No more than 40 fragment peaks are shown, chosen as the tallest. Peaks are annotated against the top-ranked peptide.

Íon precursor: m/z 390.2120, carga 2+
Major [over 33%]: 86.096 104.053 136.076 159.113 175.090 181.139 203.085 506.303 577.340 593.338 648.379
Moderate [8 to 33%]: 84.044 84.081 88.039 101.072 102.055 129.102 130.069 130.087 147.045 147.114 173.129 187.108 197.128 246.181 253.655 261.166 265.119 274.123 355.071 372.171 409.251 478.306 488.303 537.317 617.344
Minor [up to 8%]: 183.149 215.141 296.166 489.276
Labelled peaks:
- y4, 506.30
- a2, 175.09
- y5, 577.34
- immonium M, 104.05
- b2, 203.09
- y6, 648.38
- immonium L/I, 86.10
- y1, 181.14
- y4^2, 253.66
- y3, 409.25
- b3, 274.12
- immonium D, 88.04
- y2, 296.17
- y4-NH3, 489.28
What it could be: {"MAAPIDR(+6)": "99%"}
Mods: a heavy SILAC label on R7
Molecular formula: C26[13C]6H56N10O10S
Calculated mass: 778.4103 Da
Intensity explained: 49%
From protein: Heterogeneous nuclear ribonucleoprotein M (HNRNPM, P52272)
Protein's organism: Homo sapiens
Measured neutral mass: 778.409 Da

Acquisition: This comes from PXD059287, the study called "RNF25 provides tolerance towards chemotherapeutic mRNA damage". Sample origin: Homo sapiens. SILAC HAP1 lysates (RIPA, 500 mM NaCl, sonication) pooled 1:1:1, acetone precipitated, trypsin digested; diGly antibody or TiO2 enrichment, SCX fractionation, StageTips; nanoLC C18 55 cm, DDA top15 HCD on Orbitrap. Recorded for this sample: strain: HAP1; material: cells; dose: 5 µM; time: 4 hours; extract: diGly (ubiquitin remnant) peptide enrichment. Digestion: trypsin. Acquisition: HCD on Q Exactive Plus.